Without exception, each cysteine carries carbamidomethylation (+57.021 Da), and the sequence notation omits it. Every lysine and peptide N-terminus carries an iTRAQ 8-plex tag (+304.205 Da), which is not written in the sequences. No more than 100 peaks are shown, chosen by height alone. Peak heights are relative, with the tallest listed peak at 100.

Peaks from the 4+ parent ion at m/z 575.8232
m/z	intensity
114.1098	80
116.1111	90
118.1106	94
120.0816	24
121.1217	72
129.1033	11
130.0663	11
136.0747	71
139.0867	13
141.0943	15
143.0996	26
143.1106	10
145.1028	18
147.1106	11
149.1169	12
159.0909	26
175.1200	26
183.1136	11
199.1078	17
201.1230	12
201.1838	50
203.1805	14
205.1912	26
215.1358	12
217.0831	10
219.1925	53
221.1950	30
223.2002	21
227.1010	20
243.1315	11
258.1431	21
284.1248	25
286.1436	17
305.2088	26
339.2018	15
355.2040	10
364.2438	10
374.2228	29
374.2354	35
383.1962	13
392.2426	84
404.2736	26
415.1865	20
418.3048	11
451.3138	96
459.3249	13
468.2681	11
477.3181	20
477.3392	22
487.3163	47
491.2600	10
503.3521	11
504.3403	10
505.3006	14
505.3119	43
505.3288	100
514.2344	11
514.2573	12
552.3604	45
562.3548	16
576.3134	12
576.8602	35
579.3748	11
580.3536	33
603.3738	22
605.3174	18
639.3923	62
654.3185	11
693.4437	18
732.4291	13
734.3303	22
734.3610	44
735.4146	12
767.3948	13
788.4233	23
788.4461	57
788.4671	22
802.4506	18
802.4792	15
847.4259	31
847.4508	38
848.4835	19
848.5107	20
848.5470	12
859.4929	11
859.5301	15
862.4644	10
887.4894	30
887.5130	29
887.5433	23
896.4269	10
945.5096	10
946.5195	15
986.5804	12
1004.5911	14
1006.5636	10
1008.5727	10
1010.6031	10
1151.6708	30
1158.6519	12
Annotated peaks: 451.31 y1 | 552.36 y2 | 639.39 y3 | 802.45 y4 | 392.24 b1 | 505.33 b2 | 788.45 b5 | 887.51 b6 | 986.58 b7 | 946.52 y15-NH3^2 | 487.32 b2-H2O | 364.24 a1 | 477.34 a2 | 284.12 int. PEG | 136.07 Y immonium | 305.21 cleaved tag | 114.11 reporter | 116.11 reporter | 118.11 reporter | 121.12 reporter
Leading candidate: SLPEGVVNGIEVYSTK
Match confidence: 0.99
Modifications: only the fixed ones
Molecular formula: C89[13C]14H170N24[15N]2O32
Monoisotopic mass: 2299.2885 Da
Matched intensity: 41%
Backbone bonds with an ion: 9 of 15
Source protein: Inter-alpha-trypsin inhibitor heavy chain H3 (ITIH3, A0ABI8ADT4)
Residues: 34-49
Protein's organism: Felis catus
Measured neutral mass: 2299.264 Da
Stretches of unproven order: P3-G5, N8-V12

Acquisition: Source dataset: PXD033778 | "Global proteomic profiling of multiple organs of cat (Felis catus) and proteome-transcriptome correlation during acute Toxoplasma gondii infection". Organism: Felis catus. Experimental condition: time: 7 days post-infection. Digestion protease: trypsin. The instrument in this experiment was TripleTOF 5600.